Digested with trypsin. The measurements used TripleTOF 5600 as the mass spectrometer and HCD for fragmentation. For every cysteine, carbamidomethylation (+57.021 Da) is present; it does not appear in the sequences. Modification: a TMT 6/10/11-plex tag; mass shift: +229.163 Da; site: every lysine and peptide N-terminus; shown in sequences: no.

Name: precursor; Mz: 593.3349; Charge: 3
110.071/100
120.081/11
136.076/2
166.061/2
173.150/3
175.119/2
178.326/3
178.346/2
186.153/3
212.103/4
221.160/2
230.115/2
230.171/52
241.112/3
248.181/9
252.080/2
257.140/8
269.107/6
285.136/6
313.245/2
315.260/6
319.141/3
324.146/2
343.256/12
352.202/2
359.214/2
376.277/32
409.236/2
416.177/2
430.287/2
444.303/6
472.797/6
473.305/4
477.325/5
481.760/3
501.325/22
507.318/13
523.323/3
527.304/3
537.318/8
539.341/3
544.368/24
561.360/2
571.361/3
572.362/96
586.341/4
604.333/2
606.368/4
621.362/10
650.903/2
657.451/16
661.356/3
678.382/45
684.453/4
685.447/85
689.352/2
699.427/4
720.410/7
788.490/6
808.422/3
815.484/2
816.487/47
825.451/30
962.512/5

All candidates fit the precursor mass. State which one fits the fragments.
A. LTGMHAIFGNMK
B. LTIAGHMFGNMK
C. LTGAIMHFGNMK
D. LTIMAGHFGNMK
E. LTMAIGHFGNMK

Candidate C. Matched fragment ions of the b and y series: 8 for A, 8 for B, 13 for C, 10 for D and 10 for E.

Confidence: 0.99
Fragment annotation: 110.071 [immonium H], 120.081 [immonium F], 212.103 [internal-TGA-H2O], 230.115 [internal-TGA], 230.171 [whole tag], 241.112 [internal-MH-CO], 257.140 [internal-HF-CO], 269.107 [internal-MH], 285.136 [internal-HF], 315.260 [a1], 319.141 [internal-FGN], 343.256 [b1], 376.277 [y1], 416.177 [internal-MHF], 444.303 [b2], 481.760 [y6++], 501.325 [b3], 507.318 [y2], 544.368 [a4], 572.362 [b4], 604.333 [y3-NH3], 621.362 [y3], 657.451 [a5], 661.356 [y4-NH3], 678.382 [y4], 685.447 [b5], 788.490 [a6], 808.422 [y5-NH3], 816.487 [b6], 825.451 [y5], 962.512 [y6]